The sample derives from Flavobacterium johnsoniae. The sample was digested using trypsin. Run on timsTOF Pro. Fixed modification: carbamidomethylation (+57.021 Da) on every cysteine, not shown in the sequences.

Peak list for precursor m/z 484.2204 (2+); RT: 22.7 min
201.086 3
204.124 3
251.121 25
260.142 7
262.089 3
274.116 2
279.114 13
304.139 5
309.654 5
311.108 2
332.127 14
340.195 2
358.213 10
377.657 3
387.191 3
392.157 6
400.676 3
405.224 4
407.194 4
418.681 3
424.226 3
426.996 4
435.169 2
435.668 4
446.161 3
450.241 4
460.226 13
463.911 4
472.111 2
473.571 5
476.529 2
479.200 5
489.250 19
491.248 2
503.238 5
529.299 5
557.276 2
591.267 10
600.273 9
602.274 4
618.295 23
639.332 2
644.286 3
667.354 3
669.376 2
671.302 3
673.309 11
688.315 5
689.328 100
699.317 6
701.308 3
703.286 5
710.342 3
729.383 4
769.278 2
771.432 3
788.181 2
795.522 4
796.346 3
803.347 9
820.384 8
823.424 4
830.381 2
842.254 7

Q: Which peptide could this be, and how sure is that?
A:
1. FMAEMKPN (0.95)

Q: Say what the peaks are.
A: 251.121 a2 | 279.114 b2 | 309.654 y5^2+ | 332.127 int MAE | 358.213 y3 | 460.226 int AEMK | 479.200 b4 | 489.250 y4 | 600.273 y5-H2O | 618.295 y5 | 689.328 y6 | 803.347 y7-NH3 | 820.384 y7

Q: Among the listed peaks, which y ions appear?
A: y3, y4, y5, y6 and y7.

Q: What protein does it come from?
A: Xaa-Pro aminopeptidase (SAMN05444388_109128, A0A1M5S5B0), residues 18 to 25.